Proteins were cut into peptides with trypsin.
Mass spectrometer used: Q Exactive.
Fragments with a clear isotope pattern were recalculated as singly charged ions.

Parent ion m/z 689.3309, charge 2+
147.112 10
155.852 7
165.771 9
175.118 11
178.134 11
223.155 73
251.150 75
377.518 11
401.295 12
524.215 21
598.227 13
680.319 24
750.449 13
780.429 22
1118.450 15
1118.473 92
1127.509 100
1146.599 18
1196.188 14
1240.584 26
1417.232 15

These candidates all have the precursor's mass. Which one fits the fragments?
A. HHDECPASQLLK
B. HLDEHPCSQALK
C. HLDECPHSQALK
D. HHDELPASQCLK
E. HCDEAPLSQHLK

Option C.

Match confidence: confident
Peak assignments: 147.11 -> y1+; 223.16 -> a2+; 251.15 -> b2+; 524.22 -> b9++; 598.23 -> b5+; 680.32 -> parent-H2O++; 780.43 -> y7+; 1118.47 -> b10+; 1127.51 -> y10+; 1240.58 -> y11+